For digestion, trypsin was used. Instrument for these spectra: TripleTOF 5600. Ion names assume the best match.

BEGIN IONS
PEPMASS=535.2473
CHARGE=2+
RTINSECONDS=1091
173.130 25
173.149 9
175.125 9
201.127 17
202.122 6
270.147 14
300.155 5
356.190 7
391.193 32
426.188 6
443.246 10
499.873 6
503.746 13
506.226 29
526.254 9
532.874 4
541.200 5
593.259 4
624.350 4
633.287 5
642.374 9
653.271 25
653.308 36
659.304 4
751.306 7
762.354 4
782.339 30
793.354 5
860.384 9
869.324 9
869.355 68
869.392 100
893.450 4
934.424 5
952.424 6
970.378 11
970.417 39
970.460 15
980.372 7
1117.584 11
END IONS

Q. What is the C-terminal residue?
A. R, arginine.

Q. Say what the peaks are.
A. 175.125 y1 +R | 391.193 y3 +SE | 506.226 y4 +D | 653.271 y5 +F | 782.339 y6 +E | 869.355 y7 +S | 970.417 y8 +T | 201.127 b2 +VT | 426.188 y7-H2O 2+ | 952.424 y8-H2O | 270.147 b3-H2O | 173.130 a2 | 526.254 prec-H2O 2+

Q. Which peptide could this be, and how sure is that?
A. VTSEFDSER 99%

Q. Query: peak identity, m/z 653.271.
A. m/z: 653.271 | Ion: y5 | Description: the last 5 residues (FDSER), charge 1+